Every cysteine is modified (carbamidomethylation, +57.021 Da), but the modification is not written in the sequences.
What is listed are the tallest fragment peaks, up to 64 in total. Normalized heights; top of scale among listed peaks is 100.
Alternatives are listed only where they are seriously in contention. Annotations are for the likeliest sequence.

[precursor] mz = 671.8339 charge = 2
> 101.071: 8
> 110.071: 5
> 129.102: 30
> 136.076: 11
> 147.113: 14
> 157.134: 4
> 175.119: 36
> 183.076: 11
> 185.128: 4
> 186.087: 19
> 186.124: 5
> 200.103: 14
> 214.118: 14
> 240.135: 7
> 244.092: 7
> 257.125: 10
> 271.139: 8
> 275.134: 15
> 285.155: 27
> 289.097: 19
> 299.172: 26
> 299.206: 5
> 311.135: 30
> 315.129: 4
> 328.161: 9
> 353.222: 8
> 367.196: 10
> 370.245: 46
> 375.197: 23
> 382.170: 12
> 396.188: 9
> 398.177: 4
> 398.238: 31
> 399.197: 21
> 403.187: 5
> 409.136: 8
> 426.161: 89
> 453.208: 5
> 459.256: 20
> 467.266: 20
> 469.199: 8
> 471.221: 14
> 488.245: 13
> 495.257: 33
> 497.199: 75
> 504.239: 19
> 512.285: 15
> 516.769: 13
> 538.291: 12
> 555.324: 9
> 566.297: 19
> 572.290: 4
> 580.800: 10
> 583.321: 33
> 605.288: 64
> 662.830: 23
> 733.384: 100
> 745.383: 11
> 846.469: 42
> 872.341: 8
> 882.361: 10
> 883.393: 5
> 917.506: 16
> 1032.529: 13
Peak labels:
* 101.071 = imm. Q
* 157.134 = AI-CO internal
* 175.119 = y1
* 183.076 = b2
* 185.128 = AI internal
* 200.103 = AQ internal
* 244.092 = QD internal
* 311.135 = b3
* 315.129 = AQD internal
* 367.196 = y6^2
* 375.197 = y3
* 409.136 = b4-NH3
* 426.161 = b4
* 459.256 = y8^2
* 497.199 = b5
* 504.239 = y4
* 516.769 = y9^2
* 572.290 = y10-NH3^2
* 580.800 = y10^2
* 605.288 = y5
* 662.830 = precursor-H2O^2
* 733.384 = y6
* 846.469 = y7
* 917.506 = y8
* 1032.529 = y9
Match: (-17.03)-QAQDAIKTEAER, secure, 99%
Matched intensity: 53%
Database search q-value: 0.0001
Order not fixed by the main ion series: Q1-A2, A10-E11

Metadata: The enzyme used for digestion was trypsin.